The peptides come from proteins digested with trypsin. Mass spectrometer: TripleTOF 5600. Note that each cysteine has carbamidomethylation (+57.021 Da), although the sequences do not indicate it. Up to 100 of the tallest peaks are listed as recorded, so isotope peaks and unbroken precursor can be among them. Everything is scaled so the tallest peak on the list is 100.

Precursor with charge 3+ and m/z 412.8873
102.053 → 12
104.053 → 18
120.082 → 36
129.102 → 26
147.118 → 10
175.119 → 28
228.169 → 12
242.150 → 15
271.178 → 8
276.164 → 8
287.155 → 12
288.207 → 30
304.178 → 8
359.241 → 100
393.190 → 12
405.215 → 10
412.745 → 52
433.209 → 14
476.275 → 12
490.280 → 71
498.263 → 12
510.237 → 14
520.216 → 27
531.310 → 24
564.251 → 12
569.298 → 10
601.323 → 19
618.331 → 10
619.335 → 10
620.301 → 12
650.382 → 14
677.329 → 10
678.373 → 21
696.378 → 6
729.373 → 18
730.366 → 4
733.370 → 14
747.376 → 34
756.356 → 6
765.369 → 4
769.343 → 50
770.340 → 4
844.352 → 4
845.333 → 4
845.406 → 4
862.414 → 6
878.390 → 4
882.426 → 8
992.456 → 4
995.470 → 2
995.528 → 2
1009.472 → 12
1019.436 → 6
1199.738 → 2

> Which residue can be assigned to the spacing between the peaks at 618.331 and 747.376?
Observed 129.045, residue mass 129.043, matched to glutamate (E).

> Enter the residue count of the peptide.
10 residues.

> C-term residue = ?
R, arginine.

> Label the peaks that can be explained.
imm(M): 104.05
imm(F): 120.08
y(1): 175.12
b(2): 228.17
y(2)-NH3: 271.18
y(2): 288.21
y(3): 359.24
int KFE: 405.22
y(4): 490.28
y(9)++: 569.30
y(5)-H2O: 601.32
b(5): 618.33
y(5): 619.34
b(6)-H2O: 729.37
y(6): 733.37
b(6): 747.38
y(7): 862.41
b(7): 878.39
y(8)-NH3: 992.46
y(8): 1009.47

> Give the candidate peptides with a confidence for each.
VKFENEMAIR
Match probability: 0.99
Alternatives: none in contention

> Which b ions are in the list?
b2, b5, b6 and b7.

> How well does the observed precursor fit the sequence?
From the calculated m/z, 412.8850, an error of +5.5 ppm follows.